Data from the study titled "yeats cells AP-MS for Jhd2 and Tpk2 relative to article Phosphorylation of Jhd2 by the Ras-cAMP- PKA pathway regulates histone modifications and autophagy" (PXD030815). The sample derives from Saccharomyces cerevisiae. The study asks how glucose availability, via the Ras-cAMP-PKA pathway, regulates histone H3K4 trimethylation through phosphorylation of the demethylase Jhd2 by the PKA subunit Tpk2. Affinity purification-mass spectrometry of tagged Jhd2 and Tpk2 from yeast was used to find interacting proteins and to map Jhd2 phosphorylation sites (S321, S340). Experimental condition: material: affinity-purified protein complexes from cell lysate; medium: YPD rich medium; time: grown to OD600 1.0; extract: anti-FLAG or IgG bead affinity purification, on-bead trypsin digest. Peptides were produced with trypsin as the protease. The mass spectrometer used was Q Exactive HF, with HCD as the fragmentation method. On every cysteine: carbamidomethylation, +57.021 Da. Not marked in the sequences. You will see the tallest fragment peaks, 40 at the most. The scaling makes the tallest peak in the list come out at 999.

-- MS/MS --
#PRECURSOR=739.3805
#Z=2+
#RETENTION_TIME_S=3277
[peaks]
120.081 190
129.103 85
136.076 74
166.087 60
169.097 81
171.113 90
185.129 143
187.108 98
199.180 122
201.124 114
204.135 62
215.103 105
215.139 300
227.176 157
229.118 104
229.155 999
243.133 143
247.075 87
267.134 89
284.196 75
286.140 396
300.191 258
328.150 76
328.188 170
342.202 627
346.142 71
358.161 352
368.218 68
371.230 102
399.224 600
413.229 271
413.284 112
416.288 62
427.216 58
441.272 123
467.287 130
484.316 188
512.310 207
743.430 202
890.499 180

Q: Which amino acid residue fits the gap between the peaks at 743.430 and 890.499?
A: A residue mass of 147.068, that of phenylalanine (F), matches the observed gap of 147.069.

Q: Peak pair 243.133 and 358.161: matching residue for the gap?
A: They sit 115.028 apart, and that matches aspartate (D) (residue mass 115.027).

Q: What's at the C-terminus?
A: Residue: lysine (K).

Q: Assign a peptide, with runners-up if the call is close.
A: LEDMVFPTEIVGK
Assignment confidence: 99%
Alternatives: nothing close

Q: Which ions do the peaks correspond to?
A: EIV internal = 342.202, EIVG internal = 399.224, b3 = 358.161, a2 = 215.139, y7 = 743.430, immonium F = 120.081, y8 = 890.499, b2 = 243.133, y2-NH3 = 187.108, y1-H2O = 129.103, PTE internal = 328.150, DMV internal = 346.142, y4 = 416.288, y2 = 204.135

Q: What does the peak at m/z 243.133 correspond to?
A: The peak at m/z 243.133 is the ion b2, which here means the first 2 residues (LE), charge 1+.